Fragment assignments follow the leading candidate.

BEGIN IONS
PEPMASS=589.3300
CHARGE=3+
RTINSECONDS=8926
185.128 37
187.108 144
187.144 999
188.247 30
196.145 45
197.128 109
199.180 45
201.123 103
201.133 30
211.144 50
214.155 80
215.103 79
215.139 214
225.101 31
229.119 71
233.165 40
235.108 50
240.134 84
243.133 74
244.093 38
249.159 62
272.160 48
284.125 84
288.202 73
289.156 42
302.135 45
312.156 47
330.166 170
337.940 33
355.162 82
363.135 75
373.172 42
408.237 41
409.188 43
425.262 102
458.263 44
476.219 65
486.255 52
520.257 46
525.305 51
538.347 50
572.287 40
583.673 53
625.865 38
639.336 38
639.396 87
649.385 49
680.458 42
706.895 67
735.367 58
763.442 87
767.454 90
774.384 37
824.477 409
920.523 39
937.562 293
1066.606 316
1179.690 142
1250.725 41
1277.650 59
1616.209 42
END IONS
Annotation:
ion	m/z
internal AL	185.128
internal VS	187.108
a2	187.144
b2-H2O	197.128
internal ID-CO	201.123
internal DV	215.103
b2	215.139
internal ID	229.119
internal LE	243.133
internal SAL	272.160
internal DVS-H2O	284.125
y2	288.202
internal DVS	302.135
b3-H2O	312.156
b3	330.166
internal DVSA	373.172
y3-NH3	408.237
y3	425.262
y4	538.347
y11^2	625.865
y5	639.396
y6	767.454
y7	824.477
y8	937.562
y9	1066.606
y10	1179.690
y11	1250.725
Proposed sequence: TIDVSALELGQTLHIR (near certain, 99%)
Chemical formula: C77H132N22O25 | Monoisotopic mass: 1764.9734 Da | Share of listed intensity explained: 70% | Backbone bonds with an ion: 12 of 15 | Species: Chlorobaculum tepidum | Peptide ends: one end was not made by the enzyme | Residues whose order the peaks leave open: T1-I2, V4-S5, I15-R16

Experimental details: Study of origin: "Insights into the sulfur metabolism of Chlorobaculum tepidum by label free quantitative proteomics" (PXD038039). Sample: Chlorobaculum tepidum TLS. Recorded for this sample: material: whole cell lysate; time: 20 hours post incubation. The digesting enzyme was trypsin. Fragmentation: HCD.